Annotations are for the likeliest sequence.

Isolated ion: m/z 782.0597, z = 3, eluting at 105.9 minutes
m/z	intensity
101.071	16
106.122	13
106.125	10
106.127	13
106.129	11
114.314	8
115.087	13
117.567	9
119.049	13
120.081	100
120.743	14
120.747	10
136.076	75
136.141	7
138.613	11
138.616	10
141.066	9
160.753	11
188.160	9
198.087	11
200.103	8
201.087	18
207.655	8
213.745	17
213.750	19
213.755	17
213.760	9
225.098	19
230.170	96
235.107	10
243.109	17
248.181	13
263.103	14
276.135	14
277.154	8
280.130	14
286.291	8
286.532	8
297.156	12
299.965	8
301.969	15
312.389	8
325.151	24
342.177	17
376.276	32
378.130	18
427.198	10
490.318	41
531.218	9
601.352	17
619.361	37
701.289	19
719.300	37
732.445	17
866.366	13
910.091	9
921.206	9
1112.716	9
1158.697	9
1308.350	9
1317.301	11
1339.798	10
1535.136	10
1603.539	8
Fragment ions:
  376.28 y1
  490.32 y2
  619.36 y3
  732.45 y4
  243.11 b2
  342.18 b3
  719.30 b6
  866.37 b7
  601.35 y3-H2O
  225.10 b2-H2O
  325.15 b3-NH3
  701.29 b6-H2O
  101.07 a1
  200.10 int(QA)
  201.09 int(AE)
  235.11 int(FD-CO)
  263.10 int(FD)
  276.14 int(FQ)
  277.15 int(YL)
  378.13 int(FDD)
  120.08 immonium F
  136.08 immonium Y
  230.17 cleaved tag
Match: QNVFDDFQAAAEYLIENK(+229.16)
Posterior probability: 90%
Theoretical neutral mass: 2343.1586 Da | Mass error: -0.6 ppm | Matched intensity: 60% | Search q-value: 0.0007 | Observed mass: 2343.157 Da | Stretches of unproven order: Q1-N2, F4-D6, Q8-L14

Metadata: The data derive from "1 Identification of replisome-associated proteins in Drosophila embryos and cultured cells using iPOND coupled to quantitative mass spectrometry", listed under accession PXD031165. The analysed material came from Drosophila melanogaster. Recorded for this sample: material: whole embryos; time: 3-5 h after egg laying (post-MZT); extract: iPOND streptavidin pull-down of EdU-labelled nascent chromatin; multiplexed conditions: EdU pulse and thymidine chase replicates. Digestion enzyme: trypsin. The spectra were recorded with HCD fragmentation.